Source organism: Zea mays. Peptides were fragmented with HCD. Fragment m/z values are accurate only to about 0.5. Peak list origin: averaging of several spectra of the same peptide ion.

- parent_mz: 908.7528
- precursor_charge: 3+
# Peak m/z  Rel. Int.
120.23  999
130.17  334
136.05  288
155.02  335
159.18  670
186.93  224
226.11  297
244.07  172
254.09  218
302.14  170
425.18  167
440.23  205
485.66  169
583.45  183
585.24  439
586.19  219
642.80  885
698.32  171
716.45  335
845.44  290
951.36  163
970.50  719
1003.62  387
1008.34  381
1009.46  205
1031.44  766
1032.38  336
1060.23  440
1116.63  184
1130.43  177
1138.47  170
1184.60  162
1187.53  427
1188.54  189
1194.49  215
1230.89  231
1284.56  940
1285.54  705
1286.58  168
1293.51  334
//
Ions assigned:
120.23 → immonium F
1284.56 → y11
642.80 → y11^2
1031.44 → y8
1285.54 → y11 isotope
159.18 → immonium W
585.24 → y4
1187.53 → y10
1008.34 → b9
1032.38 → y8 isotope
716.45 → y12^2
1293.51 → b11
845.44 → y6
136.05 → immonium Y
586.19 → y4 isotope
1194.49 → b10
1009.46 → b9 isotope
1188.54 → y10 isotope
1130.43 → y9
244.07 → y2-18
698.32 → y5
425.18 → y3
951.36 → b8
Peptide: YPSYPQSQGWVFPGVGEFIC[+57.0215]YDK (confidence 99%)
Mods: carbamidomethylation on C20 | Chemical formula: C129H174N28O36S | Bonds covered: 12 of 22 | From protein: Beta-amylase (BMY1, P55005) | Residues: 187-209 | Organism: Zea mays | Order not fixed by the main ion series: Y1-Q8, G16-E17, Y21-K23